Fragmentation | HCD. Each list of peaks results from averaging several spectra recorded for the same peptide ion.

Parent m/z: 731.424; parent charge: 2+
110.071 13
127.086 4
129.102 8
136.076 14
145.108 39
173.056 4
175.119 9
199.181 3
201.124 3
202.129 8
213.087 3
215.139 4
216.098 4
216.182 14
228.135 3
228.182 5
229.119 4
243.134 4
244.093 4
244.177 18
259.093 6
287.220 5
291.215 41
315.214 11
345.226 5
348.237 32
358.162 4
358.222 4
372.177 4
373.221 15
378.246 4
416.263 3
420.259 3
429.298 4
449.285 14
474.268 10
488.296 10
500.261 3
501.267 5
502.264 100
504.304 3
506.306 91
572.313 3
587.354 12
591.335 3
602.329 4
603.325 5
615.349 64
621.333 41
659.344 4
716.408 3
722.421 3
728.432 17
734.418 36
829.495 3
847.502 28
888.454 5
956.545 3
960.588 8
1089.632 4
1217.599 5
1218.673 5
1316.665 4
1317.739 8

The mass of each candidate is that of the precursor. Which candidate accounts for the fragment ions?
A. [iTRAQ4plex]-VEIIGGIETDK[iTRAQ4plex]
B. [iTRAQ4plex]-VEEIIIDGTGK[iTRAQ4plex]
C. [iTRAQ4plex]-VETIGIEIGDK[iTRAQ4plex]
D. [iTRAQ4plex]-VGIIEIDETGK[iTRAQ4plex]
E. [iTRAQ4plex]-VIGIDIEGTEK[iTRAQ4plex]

Option B, [iTRAQ4plex]-VEEIIIDGTGK[iTRAQ4plex]. Tally of matched b and y ions: 5 for A, 16 for B, 7 for C, 5 for D and 4 for E.

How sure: almost certain
Peak identities: 145.108 intact tag; 173.056 internal DG; 201.124 internal ID-CO; 215.139 internal EI-CO; 216.098 internal GTG; 216.182 a1; 229.119 internal ID; 243.134 internal EI; 244.177 b1; 259.093 internal EE; 291.215 y1; 345.226 a2; 348.237 y2; 372.177 internal EEI; 373.221 b2; 449.285 y3; 474.268 a3; 488.296 y4-H2O; 502.264 b3; 506.306 y4; 587.354 a4; 603.325 y5-H2O; 615.349 b4; 621.333 y5; 716.408 y6-H2O; 722.421 precursor-H2O(2+); 728.432 b5; 734.418 y6; 829.495 y7-H2O; 847.502 y7; 956.545 b7; 960.588 y8; 1089.632 y9; 1218.673 y10